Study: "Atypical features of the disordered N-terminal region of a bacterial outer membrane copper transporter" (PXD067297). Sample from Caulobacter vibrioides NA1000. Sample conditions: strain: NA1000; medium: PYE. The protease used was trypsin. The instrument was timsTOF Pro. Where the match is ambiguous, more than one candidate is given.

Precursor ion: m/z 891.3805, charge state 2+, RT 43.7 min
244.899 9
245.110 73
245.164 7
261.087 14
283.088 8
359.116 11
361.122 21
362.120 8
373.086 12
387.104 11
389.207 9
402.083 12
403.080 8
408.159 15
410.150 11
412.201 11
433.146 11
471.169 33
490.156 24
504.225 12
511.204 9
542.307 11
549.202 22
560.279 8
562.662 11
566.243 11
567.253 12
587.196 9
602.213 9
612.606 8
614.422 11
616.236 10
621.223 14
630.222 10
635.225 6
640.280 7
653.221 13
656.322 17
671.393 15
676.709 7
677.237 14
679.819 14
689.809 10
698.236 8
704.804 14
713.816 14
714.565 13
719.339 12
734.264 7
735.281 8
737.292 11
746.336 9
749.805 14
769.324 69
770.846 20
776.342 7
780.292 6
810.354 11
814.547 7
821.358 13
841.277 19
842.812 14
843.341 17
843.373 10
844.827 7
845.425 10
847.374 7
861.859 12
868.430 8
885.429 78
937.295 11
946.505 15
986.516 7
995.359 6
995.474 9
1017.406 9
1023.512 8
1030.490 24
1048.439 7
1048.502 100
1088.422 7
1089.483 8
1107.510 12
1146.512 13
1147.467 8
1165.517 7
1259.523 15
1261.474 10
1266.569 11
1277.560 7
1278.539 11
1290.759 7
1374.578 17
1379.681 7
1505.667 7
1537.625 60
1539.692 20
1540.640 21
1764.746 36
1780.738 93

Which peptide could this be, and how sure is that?
* EMFLNHLYGGMDEPE: secure

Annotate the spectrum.
b8 = 1048.502, b7 = 885.429, y2 = 245.110, b13^2+ = 769.324, b13 = 1537.625, y4-18 = 471.169, b8-18 = 1030.490, y12 = 1374.578, b3 = 408.159, b2 = 261.087, y6 = 677.237, b12^2+ = 704.804, y5-18 = 602.213, y10 = 1147.467, y7 = 734.264

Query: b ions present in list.
b2, b3, b7, b8, b12 and b13.

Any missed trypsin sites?
Missed sites: 0.

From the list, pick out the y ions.
y2, y6, y7, y10 and y12.

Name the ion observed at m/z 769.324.
It is b13^2+ at m/z 769.324: the first 13 residues (EMFLNHLYGGMDE), charge 2+.